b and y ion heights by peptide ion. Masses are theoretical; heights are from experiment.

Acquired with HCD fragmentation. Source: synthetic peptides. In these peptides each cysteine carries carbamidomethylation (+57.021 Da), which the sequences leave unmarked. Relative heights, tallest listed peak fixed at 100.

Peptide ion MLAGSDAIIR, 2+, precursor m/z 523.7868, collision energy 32
175.1190:6 y1;
245.1318:23 b2;
288.2030:2 y2;
316.1689:5 b3;
401.2871:2 y3;
458.2665:1 y9++;
472.3242:10 y4;
587.3511:4 y5;
674.3832:6 y6;
731.4046:33 y7;
802.4418:100 y8;
872.4546:2 b9;
915.5258:13 y9

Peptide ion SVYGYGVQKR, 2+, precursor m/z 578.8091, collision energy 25
175.1190:4 y1;
187.1077:15 b2;
303.2139:1 y2;
350.1711:5 b3;
375.7165:2 y6++;
404.2272:10 y7++;
407.1925:6 b4;
431.2725:4 y3;
485.7589:100 y8++;
530.3409:3 y4;
535.2931:5 y9++;
587.3624:22 y5;
750.4257:10 y6;
807.4471:32 y7;
970.5105:43 y8

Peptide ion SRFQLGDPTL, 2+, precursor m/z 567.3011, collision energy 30
132.1019:8 y1;
233.1496:7 y2;
244.1404:2 b2;
330.2024:24 y3;
391.2088:2 b3;
402.7036:3 b7++;
445.2293:2 y4;
451.2299:3 b8++;
501.7538:5 b9++;
502.2508:3 y5;
519.2674:10 b4;
615.3348:2 y6;
632.3515:12 b5;
689.3729:9 b6;
804.3999:100 b7;
901.4526:3 b8;
1002.5003:10 b9

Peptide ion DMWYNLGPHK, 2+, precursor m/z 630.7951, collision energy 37
147.1128:26 y1;
247.0747:16 b2;
284.1717:27 y2;
381.2245:51 y3;
433.1540:14 b3;
438.2459:67 y4;
507.7614:3 y8++;
551.3300:38 y5;
665.3729:58 y6;
828.4363:100 y7;
1014.5156:39 y8

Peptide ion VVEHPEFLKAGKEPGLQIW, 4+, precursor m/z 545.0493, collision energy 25
199.1441:10 b2;
205.0972:86 y1;
318.1812:15 y2;
328.1867:1 b3;
465.2456:7 b4;
476.2504:2 b8++;
488.9330:1 b13+++;
540.2979:3 b9++;
571.6505:2 y15+++;
575.8164:4 b10++;
577.9858:5 b16+++;
604.3271:2 b11++;
616.3453:2 y5;
617.3369:1 y16+++;
620.6720:100 b17+++;
658.3667:87 b18+++;
660.3510:11 y17+++;
668.3746:2 b12++;
691.3409:2 b6;
693.3738:9 y18+++;
732.8959:7 b13++;
781.4223:2 b14++;
809.9330:1 b15++;
838.4094:4 b7;
856.9722:3 y15++;
866.4750:7 b16++;
930.5043:39 b17++;
951.4935:7 b8

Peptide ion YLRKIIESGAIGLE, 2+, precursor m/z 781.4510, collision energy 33
148.0604:94 y1;
261.1445:65 y2;
277.1547:10 b2;
318.1660:24 y3;
431.2500:31 y4;
433.2558:19 b3;
458.7844:11 b7++;
502.3004:9 b8++;
530.8111:18 b9++;
559.3086:10 y6;
561.3508:15 b4;
566.3297:100 b10++;
622.8717:28 b11++;
651.3824:54 b12++;
674.4348:29 b5;
707.9245:15 b13++;
787.5189:41 b6;
916.5615:47 b7;
1003.5935:10 b8;
1060.6150:26 b9;
1131.6521:91 b10;
1244.7361:36 b11;
1285.7474:4 y12;
1301.7576:66 b12

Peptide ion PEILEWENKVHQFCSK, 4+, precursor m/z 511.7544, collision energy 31
147.1128:25 y1;
227.1026:93 b2;
234.1448:30 y2;
340.1867:100 b3;
383.1941:6 y9+++;
394.1755:22 y3;
403.6843:8 y6++;
453.2708:39 b4;
488.2347:23 y11+++;
517.2660:26 y8++;
541.2439:56 y4;
568.9436:9 y13+++;
574.2875:63 y9++;
582.3134:53 b5;
606.6383:8 y14+++;
638.8088:53 y10++;
649.6525:6 y15+++;
669.3025:40 y5;
731.8484:66 y11++;
768.3926:21 b6;
796.3698:44 y12++;
806.3614:55 y6;
852.9117:37 y13++;
905.4298:39 y7